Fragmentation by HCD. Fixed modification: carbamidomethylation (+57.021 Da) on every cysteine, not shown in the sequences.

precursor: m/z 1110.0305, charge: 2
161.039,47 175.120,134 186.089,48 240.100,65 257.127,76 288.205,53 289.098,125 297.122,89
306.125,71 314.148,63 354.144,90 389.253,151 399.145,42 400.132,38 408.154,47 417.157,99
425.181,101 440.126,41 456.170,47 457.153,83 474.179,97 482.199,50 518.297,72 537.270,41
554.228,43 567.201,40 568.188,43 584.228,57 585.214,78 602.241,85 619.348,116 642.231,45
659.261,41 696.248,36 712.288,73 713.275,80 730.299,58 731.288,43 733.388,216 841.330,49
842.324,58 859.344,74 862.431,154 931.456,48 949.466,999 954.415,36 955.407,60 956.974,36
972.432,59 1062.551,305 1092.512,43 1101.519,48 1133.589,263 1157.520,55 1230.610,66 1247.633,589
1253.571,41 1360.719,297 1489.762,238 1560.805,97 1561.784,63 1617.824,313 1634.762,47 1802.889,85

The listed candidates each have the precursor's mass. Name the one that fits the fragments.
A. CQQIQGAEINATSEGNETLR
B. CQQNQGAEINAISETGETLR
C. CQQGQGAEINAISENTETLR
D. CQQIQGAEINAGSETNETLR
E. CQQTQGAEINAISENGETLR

Option C.

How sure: 99%
Fragment assignments:
ion	m/z
y1	175.120
QG internal	186.089
QQ internal	257.127
y2	288.205
b2	289.098
QQG internal	314.148
y3	389.253
b3-H2O	399.145
b3-NH3	400.132
b3	417.157
b4-H2O	456.170
b4-NH3	457.153
b4	474.179
y4	518.297
b5-H2O	584.228
b5-NH3	585.214
b5	602.241
y5	619.348
b6-NH3	642.231
b6	659.261
b7-H2O	712.288
b7-NH3	713.275
b7	730.299
y6	733.388
b8-H2O	841.330
b8-NH3	842.324
b8	859.344
y7	862.431
y8-H2O	931.456
y8	949.466
b9-H2O	954.415
b9-NH3	955.407
y18-H2O++	956.974
b9	972.432
y9	1062.551
parent-NH3++	1101.519
y10	1133.589
b11	1157.520
y11-NH3	1230.610
y11	1247.633
b12-NH3	1253.571
y12	1360.719
y13	1489.762
y14	1560.805
y15	1617.824
y17	1802.889